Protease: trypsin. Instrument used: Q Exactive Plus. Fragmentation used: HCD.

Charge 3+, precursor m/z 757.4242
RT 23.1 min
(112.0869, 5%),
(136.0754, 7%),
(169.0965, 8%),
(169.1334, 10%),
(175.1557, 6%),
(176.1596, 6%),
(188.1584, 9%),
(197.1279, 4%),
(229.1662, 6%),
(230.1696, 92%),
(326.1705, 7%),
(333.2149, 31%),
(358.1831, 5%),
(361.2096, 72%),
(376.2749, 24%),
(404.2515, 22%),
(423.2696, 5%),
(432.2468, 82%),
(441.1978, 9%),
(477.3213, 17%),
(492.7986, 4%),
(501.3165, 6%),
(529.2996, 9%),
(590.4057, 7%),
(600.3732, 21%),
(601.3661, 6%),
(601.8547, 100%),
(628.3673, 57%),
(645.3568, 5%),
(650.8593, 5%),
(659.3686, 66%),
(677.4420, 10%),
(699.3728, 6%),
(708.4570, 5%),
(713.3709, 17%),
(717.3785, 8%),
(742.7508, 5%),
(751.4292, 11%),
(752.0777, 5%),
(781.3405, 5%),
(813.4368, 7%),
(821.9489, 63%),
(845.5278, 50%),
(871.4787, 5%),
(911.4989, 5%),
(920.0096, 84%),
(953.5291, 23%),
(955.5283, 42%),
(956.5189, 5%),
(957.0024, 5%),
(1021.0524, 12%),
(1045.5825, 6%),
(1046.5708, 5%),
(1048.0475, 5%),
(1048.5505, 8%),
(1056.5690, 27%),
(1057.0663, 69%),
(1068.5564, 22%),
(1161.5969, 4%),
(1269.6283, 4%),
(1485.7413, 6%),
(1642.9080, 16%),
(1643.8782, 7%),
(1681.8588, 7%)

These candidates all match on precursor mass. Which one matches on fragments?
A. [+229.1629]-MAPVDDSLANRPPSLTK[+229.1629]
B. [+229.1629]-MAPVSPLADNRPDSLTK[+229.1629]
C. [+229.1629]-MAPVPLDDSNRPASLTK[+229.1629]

Option: C; peptide: [+229.1629]-MAPVPLDDSNRPASLTK[+229.1629].

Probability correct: 99%
Peak identities: imm(R-17) (112.0869), AP internal (169.0965), PV-28 internal (169.1334), PV internal (197.1279), whole tag (230.1696), PLD internal (326.1705), a1 (333.2149), SNR internal (358.1831), b1 (361.2096), y1 (376.2749), a2 (404.2515), y6^2 (423.2696), b2 (432.2468), PLDD internal (441.1978), y2 (477.3213), y7^2 (501.3165), b3 (529.2996), y3 (590.4057), a4 (600.3732), y9^2 (601.8547), b4 (628.3673), y10-17^2 (650.8593), y10^2 (659.3686), y4 (677.4420), b11^2 (713.3709), y13-17^2 (813.4368), y13^2 (821.9489), y6 (845.5278), y14^2 (871.4787), y15-17^2 (911.4989), y15^2 (920.0096), b7 (953.5291), y16^2 (955.5283), b8 (1068.5564), b10 (1269.6283)